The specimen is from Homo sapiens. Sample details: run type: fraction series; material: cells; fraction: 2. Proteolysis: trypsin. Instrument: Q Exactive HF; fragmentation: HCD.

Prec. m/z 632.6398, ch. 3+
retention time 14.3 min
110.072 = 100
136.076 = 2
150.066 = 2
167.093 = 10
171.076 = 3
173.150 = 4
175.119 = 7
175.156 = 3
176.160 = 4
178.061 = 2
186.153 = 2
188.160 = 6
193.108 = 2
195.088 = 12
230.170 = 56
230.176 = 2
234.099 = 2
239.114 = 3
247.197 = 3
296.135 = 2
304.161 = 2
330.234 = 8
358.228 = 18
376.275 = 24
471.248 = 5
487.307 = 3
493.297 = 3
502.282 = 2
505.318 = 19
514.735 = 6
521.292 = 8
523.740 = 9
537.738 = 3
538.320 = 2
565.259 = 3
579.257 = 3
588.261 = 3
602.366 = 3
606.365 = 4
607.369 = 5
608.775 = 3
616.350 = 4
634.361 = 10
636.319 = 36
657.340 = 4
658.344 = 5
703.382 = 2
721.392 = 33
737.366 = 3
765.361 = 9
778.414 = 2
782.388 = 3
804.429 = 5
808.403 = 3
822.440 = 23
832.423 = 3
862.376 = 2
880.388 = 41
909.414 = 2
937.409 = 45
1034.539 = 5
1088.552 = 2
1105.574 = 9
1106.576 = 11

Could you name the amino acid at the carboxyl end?
Lysine, K.

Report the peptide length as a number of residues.
12 amino acid residues.

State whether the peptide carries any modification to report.
Yes, as follows: a TMT 6/10/11-plex tag on the N-terminus and a TMT 6/10/11-plex tag on K12.

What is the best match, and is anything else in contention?
[+229.1629]-QYDEDGHTSEEK[+229.1629]
Confidence: near certain

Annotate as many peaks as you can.
110.072,H immonium
136.076,Y immonium
167.093,int. GH-CO
195.088,int. GH
230.170,tag ion
239.114,int. HT
296.135,int. GHT
330.234,a1
358.228,b1
376.275,y1
471.248,y6-H2O²⁺
487.307,y2-H2O
493.297,a2
505.318,y2
521.292,b2
537.738,b7²⁺
579.257,b8-H2O²⁺
588.261,b8²⁺
616.350,y3-H2O
634.361,y3
636.319,b3
703.382,y4-H2O
721.392,y4
737.366,a4
765.361,b4
804.429,y5-H2O
822.440,y5
862.376,b5-H2O
880.388,b5
909.414,a6
937.409,b6

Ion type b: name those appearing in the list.
b1, b2, b3, b4, b5, b6, b7 and b8.

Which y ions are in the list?
y1, y2, y3, y4 and y5.